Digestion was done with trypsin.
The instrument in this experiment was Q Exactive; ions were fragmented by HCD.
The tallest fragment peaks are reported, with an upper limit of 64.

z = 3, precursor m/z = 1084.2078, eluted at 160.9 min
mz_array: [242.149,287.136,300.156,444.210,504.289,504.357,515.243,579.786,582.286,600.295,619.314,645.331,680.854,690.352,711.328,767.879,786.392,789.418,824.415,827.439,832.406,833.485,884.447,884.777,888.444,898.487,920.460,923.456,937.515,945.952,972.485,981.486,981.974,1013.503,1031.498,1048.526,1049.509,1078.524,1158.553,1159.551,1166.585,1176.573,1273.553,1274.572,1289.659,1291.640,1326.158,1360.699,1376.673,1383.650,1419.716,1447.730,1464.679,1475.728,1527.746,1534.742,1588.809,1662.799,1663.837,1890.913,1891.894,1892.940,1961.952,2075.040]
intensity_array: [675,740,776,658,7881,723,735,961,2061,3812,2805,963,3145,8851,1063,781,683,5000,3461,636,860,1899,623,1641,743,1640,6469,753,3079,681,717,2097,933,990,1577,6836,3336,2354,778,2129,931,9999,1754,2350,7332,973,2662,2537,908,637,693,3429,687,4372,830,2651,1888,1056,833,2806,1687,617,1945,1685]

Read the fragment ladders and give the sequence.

The precursor m/z of 1084.2078 at charge 3+ translates to a neutral mass of 3249.602 Da.

The y-ion series, read from the C-terminus, with a start of 19.018 (water plus a proton):
y(n) 504.289: +485.271 = an unread stretch
y(n) 619.314: +115.025 = D
y(n) 690.352: +71.038 = A
y(n) 789.418: +99.066 = V
y(n) 920.460: +131.042 = M
y(n) 1048.526: +128.066 = Q
y(n) 1360.699: +312.173 = an unread stretch
y(n) 1475.728: +115.029 = D
y(n) 1588.809: +113.081 = L/I
From the final y ion to the full peptide (MH+): 1661.80 = an unread stretch

In the b series, reading runs from the N-terminus and begins at a proton (1.007):
b(n) 600.295: +599.288 = an unread stretch
b(n) 827.439: +227.144 = a gap (could be A + R, or K + V, or L/I + N, or Q + V, in either order)
b(n) 884.447: +57.008 = G
b(n) 1013.503: +129.056 = E
b(n) 1176.573: +163.070 = Y
b(n) 1289.659: +113.086 = L/I
b(n) 1376.673: +87.014 = S
b(n) 1447.730: +71.057 = A
b(n) 1534.742: +87.012 = S
b(n) 1662.799: +128.057 = Q
b(n) 1890.913: +228.114 = a gap (could be D + L/I, or E + V, in either order)
b(n) 1961.952: +71.039 = A
b(n) 2075.040: +113.088 = L/I

Given the precursor mass, the b ion at 2075.040 and the y ion at 1048.526 break bonds that are 128.05 apart: Q

From these steps alone: <gap 599.288><gap 227.144>GEYLSASQLDALQQMVAD<gap 485.271>. L stands for leucine or isoleucine, which have the same mass.

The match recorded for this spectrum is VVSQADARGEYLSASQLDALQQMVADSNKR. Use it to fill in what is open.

The gap of 599.288 is VVSQAD, calculated 599.291.
The gap of 227.144 is AR, calculated 227.138.
The gap of 485.271 is SNKR, calculated 485.271.
The peptide's calculated mass is 3249.605 Da.

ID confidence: high, 99%
Fragment assignments: 504.289 is y4, 619.314 is y5, 690.352 is y6, 789.418 is y7, 920.460 is y8, 1048.526 is y9, 1360.699 is y12, 680.854 is y12(2+), 1475.728 is y13, 1588.809 is y14, 1326.158 is y24(2+), 1383.650 is y25(2+), 600.295 is b6, 827.439 is b8, 884.447 is b9, 1013.503 is b10, 1176.573 is b11, 1289.659 is b12, 645.331 is b12(2+), 1376.673 is b13, 1447.730 is b14, 1534.742 is b15, 767.879 is b15(2+), 1662.799 is b16, 888.444 is b17(2+), 1890.913 is b18, 945.952 is b18(2+), 1961.952 is b19, 981.486 is b19(2+), 2075.040 is b20, 1031.498 is y9-NH3, 786.392 is y14-NH3(2+), 582.286 is b6-H2O, 1158.553 is b11-H2O, 1159.551 is b11-NH3, 579.786 is b11-H2O(2+), 972.485 is b19-H2O(2+), 1419.716 is a14, 1078.524 is parent-NH3(3+), 242.149 is internal QL, 287.136 is internal SQA, 300.156 is internal LDA, 444.210 is internal SQLD